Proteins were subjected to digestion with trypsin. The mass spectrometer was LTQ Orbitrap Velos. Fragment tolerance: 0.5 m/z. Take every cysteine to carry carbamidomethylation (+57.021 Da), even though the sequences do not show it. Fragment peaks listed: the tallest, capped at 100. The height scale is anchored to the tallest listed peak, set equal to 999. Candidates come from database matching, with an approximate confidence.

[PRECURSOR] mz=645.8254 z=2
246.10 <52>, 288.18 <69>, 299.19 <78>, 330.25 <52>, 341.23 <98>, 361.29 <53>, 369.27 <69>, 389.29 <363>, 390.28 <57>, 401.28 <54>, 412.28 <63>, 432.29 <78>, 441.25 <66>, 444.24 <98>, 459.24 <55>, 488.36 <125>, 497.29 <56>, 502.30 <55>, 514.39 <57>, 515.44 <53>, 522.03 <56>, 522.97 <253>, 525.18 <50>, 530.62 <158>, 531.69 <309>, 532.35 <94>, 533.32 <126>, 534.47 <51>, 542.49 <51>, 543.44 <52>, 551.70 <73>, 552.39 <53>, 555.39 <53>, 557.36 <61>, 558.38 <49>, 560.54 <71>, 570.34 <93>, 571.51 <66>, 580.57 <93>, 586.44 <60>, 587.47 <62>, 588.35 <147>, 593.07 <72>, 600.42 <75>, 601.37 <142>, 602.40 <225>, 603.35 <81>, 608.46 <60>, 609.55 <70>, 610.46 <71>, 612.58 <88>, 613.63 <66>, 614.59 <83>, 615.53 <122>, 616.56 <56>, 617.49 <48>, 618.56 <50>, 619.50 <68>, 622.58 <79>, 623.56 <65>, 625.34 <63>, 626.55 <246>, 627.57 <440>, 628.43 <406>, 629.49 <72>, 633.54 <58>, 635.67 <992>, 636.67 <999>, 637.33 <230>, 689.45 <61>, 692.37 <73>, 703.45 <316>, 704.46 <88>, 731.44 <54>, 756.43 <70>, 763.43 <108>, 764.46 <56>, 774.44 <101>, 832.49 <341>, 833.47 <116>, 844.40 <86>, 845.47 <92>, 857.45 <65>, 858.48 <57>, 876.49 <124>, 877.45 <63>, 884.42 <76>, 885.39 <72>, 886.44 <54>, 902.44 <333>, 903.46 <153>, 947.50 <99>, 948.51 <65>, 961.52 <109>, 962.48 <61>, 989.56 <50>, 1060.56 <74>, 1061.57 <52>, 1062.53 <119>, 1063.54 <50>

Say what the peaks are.
288.18 [y2+]; 389.29 [y3+]; 488.36 [y4+]; 602.40 [y5+]; 703.45 [y6+]; 832.49 [y7+]; 961.52 [y8+]; 1062.53 [y9+]; 531.69 [y9++]; 330.25 [b3+]; 459.24 [b4+]; 588.35 [b5+]; 689.45 [b6+]; 902.44 [b8+]; 522.97 [y9-H2O++]; 441.25 [b4-H2O+]; 570.34 [b5-H2O+]; 884.42 [b8-H2O+]; 636.67 [parent-H2O++]; 390.28 [y3+ iso1]; 603.35 [y5+ iso1]; 704.46 [y6+ iso1]; 833.47 [y7+ iso1]; 903.46 [b8+ iso1]; 962.48 [y8+ iso1]; 1063.54 [y9+ iso1]

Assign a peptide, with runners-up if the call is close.
LDTEETNVTLR
Estimated probability: 0.99
Competing matches: none

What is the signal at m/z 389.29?
The peak at m/z 389.29 is assigned to y3+, which represents the last 3 residues (TLR), charge 1+.

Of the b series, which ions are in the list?
b3, b4, b5, b6 and b8.

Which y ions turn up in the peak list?
y2, y3, y4, y5, y6, y7, y8 and y9.